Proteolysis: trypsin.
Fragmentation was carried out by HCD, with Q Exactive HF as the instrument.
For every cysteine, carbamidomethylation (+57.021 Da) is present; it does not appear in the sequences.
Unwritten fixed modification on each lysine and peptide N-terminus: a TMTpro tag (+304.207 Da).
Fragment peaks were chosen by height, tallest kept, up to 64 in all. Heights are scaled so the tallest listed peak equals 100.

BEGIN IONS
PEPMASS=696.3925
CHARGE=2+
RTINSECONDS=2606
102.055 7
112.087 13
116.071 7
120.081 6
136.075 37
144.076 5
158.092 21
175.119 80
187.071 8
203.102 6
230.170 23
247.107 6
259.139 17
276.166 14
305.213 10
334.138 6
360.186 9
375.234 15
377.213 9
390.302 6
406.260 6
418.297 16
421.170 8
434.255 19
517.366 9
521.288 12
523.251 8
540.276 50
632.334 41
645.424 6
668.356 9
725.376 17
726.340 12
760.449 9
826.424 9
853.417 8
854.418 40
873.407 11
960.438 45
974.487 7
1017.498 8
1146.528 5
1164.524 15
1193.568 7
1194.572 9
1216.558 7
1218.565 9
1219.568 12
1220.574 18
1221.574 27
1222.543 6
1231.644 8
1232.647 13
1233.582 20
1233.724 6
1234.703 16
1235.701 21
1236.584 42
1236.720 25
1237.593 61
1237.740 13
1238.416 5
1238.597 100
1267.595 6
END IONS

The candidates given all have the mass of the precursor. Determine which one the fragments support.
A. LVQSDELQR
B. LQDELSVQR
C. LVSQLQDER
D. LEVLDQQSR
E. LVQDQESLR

E fits best. Per candidate, the matched b and y ions number 5 for A, 3 for B, 4 for C, 3 for D and 8 for E.

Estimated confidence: 0.99
Identified fragments: immonium E = 102.055, immonium R-NH3 = 112.087, y1-NH3 = 158.092, y1 = 175.119, tag ion = 305.213, y3 = 375.234, a1 = 390.302, b1 = 418.297, b2 = 517.366, y5 = 632.334, b3 = 645.424, b4 = 760.449, y8 = 974.487
Likely interfering peptide: ESFGEYTTR, 2+, precursor 697.35. Ions: y2 = 276.166, y3 = 377.213, b2 = 521.288, y4 = 540.276, b3 = 668.356, b4 = 725.376, y6 = 726.340, b5 = 854.418, y7 = 873.407, y8 = 960.438